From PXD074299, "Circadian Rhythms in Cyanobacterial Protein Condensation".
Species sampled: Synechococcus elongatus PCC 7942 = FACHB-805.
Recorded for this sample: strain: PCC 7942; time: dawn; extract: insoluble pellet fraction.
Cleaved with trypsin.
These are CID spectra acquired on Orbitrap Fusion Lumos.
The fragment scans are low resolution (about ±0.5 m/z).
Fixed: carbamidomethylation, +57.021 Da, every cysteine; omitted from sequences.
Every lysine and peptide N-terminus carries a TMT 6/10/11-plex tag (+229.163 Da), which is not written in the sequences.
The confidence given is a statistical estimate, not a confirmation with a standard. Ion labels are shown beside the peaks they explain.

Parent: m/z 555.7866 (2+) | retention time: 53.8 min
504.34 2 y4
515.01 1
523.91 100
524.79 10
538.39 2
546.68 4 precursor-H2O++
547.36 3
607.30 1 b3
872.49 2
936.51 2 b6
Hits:
1. M(+15.99)TESLER (90%)
Modified residues: oxidation on M1 | Molecular formula: C42[13C]4H80N11[15N]O17S | Explained intensity: 7% | Bond coverage: 2 of 6 | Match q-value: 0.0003 | From protein: Uncharacterized protein (Synpcc7942_1890, Q31LZ9) | Observed mass: 1109.559 Da | Residues whose order the peaks leave open: M1-E3, S4-E6